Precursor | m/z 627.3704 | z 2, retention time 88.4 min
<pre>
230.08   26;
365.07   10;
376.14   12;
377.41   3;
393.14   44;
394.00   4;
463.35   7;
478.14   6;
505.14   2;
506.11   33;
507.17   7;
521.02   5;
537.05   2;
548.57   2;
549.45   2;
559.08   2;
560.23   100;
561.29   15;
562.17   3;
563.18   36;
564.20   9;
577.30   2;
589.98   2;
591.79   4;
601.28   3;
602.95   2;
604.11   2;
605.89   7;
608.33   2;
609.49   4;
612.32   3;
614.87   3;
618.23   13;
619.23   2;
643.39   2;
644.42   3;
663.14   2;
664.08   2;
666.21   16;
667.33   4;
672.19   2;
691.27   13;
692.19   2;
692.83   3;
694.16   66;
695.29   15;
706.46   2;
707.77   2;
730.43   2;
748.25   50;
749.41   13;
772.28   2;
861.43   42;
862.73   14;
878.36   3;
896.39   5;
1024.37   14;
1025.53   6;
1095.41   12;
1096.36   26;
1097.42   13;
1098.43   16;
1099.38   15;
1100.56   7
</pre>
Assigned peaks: 376.14 [y1], 560.23 [y3], 691.27 [y4], 748.25 [y5], 861.43 [y6], 393.14 [b1], 506.11 [b2], 563.18 [b3], 694.16 [b4], 878.36 [b6], 365.07 [a1], 478.14 [a2], 618.23 [prec-H2O(2+)], 394.00 [b1 iso1], 507.17 [b2 iso1], 561.29 [y3 iso1], 564.20 [b3 iso1], 692.19 [y4 iso1], 695.29 [b4 iso1], 749.41 [y5 iso1]
Possible peptides:
#1 [TMT6plex]-YLGMPSK[TMT6plex] (secure, 99%)
Modifications: a TMT 6/10/11-plex tag on the N-terminus and a TMT 6/10/11-plex tag on K7
Theoretical neutral mass: 1252.7255 Da
Precursor mass error: +0.6 ppm
Bonds covered: 5 of 6
Residues whose order the peaks leave open: P5-S6

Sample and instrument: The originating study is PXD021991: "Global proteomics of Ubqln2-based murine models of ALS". Species in the dataset: Homo sapiens and Mus musculus. Experimental condition: material: hippocampus; tmt channels: Ubqln2 knockout and wild type littermates mixed; method: TMT10-plex SPS-MS3, Orbitrap Fusion; fraction: 6. Digested with trypsin. Fragmented by CID. Expect fragment mass errors of up to 0.5 m/z.